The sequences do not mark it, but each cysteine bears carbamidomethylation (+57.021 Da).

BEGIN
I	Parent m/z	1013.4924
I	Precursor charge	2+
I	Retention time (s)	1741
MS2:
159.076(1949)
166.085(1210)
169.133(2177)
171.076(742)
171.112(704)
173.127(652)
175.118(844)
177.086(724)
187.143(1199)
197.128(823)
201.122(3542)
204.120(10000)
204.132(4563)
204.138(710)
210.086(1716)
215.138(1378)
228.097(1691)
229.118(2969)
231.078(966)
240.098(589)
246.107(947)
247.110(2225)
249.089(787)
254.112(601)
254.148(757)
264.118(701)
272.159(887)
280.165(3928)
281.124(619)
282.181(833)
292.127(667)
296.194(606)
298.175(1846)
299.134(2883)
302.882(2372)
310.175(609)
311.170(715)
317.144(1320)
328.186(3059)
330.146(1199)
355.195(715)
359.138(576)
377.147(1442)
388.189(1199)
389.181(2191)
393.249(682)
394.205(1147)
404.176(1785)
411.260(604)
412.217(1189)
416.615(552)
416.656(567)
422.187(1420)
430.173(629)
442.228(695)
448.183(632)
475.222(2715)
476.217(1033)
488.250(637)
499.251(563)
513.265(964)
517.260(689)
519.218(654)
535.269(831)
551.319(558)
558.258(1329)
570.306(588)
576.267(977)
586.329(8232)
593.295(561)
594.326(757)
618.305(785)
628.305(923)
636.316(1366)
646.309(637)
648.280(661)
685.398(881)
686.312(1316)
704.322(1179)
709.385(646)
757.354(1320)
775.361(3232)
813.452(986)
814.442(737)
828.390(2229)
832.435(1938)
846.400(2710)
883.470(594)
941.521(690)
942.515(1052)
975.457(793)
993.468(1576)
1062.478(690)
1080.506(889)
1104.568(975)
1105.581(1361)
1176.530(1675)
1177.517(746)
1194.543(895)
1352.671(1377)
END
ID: DIVM[+15.9949]TQAAFSNPVTLGTSAS (confident, 99%)
Modifications: oxidation on M4; Elemental formula: C86H140N22O32S; Theoretical neutral mass: 2024.9725 Da; Mass error: -1.1 ppm; Matched intensity: 48%; Cleavages seen: 15 of 19; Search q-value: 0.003; Termini: one end was not made by the enzyme
Fragment matches:
177.09: y2
264.12: y3
422.19: y5
535.27: y6
636.32: y7
832.44: y9
229.12: b2
328.19: b3
475.22: b4
576.27: b5
704.32: b6
775.36: b7
846.40: b8
993.47: b9
1080.51: b10
1194.54: b11
159.08: y2-H2O
246.11: y3-H2O
404.18: y5-H2O
517.26: y6-H2O
618.31: y7-H2O
310.18: b3-H2O
558.26: b5-H2O
686.31: b6-H2O
757.35: b7-H2O
828.39: b8-H2O
975.46: b9-H2O
1062.48: b10-H2O
1176.53: b11-H2O
1177.52: b11-NH3
201.12: a2
254.15: int(TLG-H2O)
272.16: int(TLG)
280.17: int(PVT-H2O)
281.12: int(SNP-H2O)
298.18: int(PVT)
299.13: int(SNP)
311.17: int(NPV)
317.14: int(GTSA)
359.14: int(M[+15.9949]TQ-H2O)
377.15: int(M[+15.9949]TQ)
411.26: int(PVTL)
412.22: int(NPVT)
448.18: int(M[+15.9949]TQA)
476.22: int(VM[+15.9949]TQ)

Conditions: Material from Mus musculus was analysed. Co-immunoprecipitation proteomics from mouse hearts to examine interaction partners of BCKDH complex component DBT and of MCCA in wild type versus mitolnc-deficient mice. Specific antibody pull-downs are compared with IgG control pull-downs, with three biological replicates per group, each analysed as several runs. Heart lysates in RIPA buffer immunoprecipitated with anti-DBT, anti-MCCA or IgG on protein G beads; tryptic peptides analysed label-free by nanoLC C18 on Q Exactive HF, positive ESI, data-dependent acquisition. Sample details: genotype: wild type; treatment: anti-MCCA antibody pull-down. Enzyme used for proteolysis: trypsin. Method used for fragmentation: HCD.